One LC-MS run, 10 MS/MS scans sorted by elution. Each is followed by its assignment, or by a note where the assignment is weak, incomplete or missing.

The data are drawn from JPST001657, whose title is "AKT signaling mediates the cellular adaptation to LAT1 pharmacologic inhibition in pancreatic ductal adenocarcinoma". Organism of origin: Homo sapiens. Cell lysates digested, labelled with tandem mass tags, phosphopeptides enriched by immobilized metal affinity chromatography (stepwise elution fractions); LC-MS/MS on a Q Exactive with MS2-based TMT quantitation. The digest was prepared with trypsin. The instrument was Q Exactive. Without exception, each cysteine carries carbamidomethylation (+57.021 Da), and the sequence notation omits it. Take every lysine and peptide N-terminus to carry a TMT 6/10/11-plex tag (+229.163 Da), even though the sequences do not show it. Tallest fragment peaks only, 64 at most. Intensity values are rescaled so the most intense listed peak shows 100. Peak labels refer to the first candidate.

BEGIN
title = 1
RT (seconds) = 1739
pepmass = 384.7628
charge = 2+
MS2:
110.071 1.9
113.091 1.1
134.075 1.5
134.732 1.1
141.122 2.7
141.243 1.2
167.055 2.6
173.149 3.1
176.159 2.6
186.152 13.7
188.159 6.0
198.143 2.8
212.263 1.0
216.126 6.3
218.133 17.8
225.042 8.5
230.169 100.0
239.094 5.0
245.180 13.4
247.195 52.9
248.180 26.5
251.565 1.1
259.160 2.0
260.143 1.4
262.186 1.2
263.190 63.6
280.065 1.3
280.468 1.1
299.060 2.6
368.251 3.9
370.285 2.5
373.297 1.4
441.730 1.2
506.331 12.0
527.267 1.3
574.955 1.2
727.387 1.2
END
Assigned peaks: -
Proposed sequence: unidentified

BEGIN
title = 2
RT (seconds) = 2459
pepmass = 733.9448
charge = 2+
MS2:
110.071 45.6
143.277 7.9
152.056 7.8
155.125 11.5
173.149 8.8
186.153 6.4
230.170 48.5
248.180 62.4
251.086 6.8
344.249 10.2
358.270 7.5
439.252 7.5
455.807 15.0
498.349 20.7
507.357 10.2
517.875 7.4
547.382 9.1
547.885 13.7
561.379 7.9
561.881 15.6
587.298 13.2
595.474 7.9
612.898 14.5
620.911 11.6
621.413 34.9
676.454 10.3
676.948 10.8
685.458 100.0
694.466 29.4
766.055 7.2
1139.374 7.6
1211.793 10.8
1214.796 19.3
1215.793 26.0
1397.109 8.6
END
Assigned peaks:
110.071  Imm-H
230.170  tag ion
358.270  a1
685.458  b4
Proposed sequence: RLSVAAAISHGR
Match confidence: tentative, 40%

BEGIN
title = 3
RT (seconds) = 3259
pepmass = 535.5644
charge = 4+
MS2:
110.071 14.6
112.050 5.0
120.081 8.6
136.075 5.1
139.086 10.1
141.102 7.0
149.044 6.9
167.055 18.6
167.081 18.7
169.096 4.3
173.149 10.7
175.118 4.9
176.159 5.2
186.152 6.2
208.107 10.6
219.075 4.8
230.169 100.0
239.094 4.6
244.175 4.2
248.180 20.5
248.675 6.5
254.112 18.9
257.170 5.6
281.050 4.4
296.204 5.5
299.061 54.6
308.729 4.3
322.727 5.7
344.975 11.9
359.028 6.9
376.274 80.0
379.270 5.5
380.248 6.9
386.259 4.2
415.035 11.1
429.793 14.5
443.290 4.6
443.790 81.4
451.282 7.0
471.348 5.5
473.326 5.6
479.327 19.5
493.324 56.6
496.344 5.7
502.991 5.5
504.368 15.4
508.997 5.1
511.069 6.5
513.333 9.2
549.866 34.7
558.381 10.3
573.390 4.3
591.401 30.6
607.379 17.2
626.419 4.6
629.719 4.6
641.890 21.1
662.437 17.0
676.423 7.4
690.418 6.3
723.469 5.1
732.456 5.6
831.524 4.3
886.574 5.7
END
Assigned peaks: -
Proposed sequence: unassigned

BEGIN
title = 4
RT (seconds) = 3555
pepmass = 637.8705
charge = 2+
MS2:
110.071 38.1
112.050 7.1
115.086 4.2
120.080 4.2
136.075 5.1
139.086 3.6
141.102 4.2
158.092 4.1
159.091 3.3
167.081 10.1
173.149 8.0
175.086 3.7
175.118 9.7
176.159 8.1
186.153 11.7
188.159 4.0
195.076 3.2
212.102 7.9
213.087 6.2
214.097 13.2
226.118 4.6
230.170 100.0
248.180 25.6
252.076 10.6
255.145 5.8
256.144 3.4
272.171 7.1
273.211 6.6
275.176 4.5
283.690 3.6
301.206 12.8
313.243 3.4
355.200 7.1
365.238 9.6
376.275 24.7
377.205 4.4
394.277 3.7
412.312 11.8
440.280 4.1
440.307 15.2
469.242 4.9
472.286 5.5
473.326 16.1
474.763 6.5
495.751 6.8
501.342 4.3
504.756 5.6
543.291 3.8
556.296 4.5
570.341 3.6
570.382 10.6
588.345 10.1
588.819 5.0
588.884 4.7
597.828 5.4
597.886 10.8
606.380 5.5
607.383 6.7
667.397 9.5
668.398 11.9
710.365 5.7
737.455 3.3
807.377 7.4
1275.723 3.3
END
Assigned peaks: -
Proposed sequence: unknown

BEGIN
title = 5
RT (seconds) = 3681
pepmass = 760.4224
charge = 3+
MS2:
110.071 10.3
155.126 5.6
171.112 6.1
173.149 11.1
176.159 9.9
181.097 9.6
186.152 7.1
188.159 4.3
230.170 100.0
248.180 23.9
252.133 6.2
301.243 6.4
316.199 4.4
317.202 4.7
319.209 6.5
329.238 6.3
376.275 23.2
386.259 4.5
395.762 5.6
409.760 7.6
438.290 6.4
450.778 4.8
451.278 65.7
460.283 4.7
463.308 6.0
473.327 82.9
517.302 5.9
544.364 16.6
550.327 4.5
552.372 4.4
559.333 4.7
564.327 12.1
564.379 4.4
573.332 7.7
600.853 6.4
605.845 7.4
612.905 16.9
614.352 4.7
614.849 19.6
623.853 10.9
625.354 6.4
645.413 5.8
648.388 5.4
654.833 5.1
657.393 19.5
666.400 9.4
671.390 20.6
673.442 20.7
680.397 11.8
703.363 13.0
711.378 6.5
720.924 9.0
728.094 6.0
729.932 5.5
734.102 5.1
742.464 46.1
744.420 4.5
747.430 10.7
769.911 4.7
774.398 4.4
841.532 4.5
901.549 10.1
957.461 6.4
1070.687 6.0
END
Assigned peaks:
230.170  tag ion
376.275  y1
450.778  b6(2+)
473.327  y2
517.302  y8(2+)
544.364  y3
550.327  b8(2+)
614.849  b9-H2O(2+)
623.853  b9(2+)
645.413  y4
Proposed sequence: RTLATQQAM[+15.9949]GMLSTAPK
Match confidence: tentative, 50%
Runners-up: RTLATQQAMGM[+15.9949]LSTAPK [speculative, 20%]
Too few site-determining ions to place the modification firmly.

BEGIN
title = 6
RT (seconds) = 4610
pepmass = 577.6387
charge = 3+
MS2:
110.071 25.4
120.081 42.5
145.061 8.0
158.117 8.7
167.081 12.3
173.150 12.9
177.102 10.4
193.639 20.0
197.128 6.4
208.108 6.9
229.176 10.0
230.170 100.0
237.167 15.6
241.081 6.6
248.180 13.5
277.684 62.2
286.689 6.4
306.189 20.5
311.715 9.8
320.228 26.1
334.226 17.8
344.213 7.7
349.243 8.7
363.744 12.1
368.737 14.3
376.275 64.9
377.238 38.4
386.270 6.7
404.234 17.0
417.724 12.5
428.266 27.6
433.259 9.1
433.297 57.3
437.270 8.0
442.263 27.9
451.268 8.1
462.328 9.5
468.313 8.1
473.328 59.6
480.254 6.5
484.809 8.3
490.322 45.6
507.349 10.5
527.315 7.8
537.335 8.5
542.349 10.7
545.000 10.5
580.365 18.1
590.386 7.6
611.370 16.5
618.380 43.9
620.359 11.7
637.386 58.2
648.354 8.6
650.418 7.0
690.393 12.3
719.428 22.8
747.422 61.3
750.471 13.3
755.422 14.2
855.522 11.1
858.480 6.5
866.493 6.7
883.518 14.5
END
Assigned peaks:
120.081  Imm-F
230.170  tag ion
237.167  y2(2+)
349.243  a1
376.275  y1
377.238  b1
462.328  a2
473.328  y2
490.322  b2
542.349  y3-H3PO4
590.386  a3
618.380  b3
719.428  a4
747.422  b4
Proposed sequence: FIQELSGSS[+79.9663]PK
Match confidence: speculative, 25%
Runners-up: FIQELS[+79.9663]GSSPK [speculative, 10%]
Too few site-determining ions to place the modification firmly.

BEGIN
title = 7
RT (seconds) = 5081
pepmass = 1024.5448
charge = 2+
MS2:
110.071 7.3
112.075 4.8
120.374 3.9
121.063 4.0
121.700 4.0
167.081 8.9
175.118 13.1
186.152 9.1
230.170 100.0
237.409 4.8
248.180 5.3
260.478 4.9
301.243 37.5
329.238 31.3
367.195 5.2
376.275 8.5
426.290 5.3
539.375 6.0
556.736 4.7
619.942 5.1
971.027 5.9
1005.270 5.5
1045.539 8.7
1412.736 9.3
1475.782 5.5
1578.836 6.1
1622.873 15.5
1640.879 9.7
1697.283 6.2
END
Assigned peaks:
175.118  y1
230.170  tag ion
301.243  a1
329.238  b1
426.290  b2
539.375  b3
1045.539  y10
Proposed sequence: VPLPSLS[+79.9663]PTMQAGTIAR
Match confidence: tentative, 55%
Runners-up: VPLPS[+79.9663]LSPTMQAGTIAR [speculative, 30%]
Too few site-determining ions to place the modification firmly.

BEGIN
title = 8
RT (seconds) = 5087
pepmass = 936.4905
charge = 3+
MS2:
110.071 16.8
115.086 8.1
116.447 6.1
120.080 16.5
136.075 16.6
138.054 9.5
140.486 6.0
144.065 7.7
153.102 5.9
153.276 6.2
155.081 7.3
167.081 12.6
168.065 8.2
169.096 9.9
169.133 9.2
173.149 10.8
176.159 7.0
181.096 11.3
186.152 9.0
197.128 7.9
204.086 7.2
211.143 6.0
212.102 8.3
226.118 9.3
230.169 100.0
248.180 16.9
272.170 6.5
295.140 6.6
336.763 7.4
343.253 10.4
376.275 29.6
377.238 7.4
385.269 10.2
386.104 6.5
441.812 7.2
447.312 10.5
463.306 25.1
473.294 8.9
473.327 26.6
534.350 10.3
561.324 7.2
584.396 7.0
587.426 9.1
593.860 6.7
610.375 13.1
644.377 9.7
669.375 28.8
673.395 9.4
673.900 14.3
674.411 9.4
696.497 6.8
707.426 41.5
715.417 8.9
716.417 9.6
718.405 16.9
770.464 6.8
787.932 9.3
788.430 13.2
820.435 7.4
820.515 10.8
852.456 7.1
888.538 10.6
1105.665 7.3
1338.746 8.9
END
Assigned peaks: -
Proposed sequence: none found

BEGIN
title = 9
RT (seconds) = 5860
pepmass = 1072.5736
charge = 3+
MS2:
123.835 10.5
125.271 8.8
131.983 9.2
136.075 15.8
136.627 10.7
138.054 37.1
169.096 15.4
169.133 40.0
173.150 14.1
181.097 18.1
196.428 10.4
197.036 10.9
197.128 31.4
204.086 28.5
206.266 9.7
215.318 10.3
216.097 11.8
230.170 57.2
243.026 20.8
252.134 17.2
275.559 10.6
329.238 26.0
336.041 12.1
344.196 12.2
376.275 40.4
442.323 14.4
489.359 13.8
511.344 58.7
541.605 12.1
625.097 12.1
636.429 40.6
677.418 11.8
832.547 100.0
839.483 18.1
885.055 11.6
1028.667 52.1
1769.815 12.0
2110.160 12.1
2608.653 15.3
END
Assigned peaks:
136.075  Imm-Y
169.133  int PV-CO
197.128  int PV
216.097  int SQ
230.170  tag ion
329.238  b1
344.196  int PVF
376.275  y1
442.323  b2
489.359  y2
511.344  b3-H3PO4
636.429  y3
832.547  y5
839.483  b7-H3PO4
1028.667  y7
Proposed sequence: VIS[+79.9663]PSSGYSSQSNTPTALTPVPVFLK
Match confidence: fair, 80%

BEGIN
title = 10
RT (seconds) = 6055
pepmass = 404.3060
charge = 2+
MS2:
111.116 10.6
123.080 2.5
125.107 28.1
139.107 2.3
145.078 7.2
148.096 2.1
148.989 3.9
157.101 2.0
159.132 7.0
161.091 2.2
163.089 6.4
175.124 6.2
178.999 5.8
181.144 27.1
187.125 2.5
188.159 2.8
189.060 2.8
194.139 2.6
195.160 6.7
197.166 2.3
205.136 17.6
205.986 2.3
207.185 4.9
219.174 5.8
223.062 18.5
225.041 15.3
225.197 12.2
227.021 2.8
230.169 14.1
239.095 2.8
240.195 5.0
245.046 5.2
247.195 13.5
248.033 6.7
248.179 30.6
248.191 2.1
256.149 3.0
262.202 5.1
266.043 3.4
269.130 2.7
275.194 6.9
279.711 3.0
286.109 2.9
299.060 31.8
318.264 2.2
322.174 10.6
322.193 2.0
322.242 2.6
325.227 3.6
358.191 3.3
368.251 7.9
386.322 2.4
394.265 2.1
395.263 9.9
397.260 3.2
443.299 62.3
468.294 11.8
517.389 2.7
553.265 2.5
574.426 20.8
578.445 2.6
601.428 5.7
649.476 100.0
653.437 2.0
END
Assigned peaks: -
Proposed sequence: no confident match